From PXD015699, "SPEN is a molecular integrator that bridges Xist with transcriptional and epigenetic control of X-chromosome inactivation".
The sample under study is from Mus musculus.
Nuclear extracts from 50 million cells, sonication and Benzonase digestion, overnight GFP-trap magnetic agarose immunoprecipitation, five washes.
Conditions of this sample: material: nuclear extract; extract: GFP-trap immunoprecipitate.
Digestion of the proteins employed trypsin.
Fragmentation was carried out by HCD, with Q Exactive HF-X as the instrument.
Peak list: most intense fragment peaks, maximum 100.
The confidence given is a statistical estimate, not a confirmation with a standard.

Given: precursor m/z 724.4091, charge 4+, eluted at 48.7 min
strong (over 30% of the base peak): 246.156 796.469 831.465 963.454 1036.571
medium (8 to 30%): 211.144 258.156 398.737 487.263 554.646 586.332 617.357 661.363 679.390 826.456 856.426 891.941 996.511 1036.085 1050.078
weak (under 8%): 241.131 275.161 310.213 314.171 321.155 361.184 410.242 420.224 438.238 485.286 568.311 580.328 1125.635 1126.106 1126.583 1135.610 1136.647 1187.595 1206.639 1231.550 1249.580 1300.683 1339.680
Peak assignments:
ion	m/z
y4	487.263
y5 +V	586.332
y7 +PI	796.469
y7²⁺	398.737
y11	1136.647
y12²⁺ +P	617.357
b2 +TR	258.156
b5²⁺ +PPP	275.161
b15²⁺	831.465
b15³⁺	554.646
b20²⁺	1050.078
b2-NH3	241.131
internal VPI	310.213
internal PPGSV	438.238
Best candidate: TRPPPPPSTLLRPHNPPGSVPIVPQSR
Posterior probability: 90%
Alternative assignments: n/a
Mods: none
Chemical formula: C130H212N40O35
Monoisotopic mass: 2893.6039 Da
Matched intensity: 38%
Taxon: Mus musculus
Observed mass: 2893.607 Da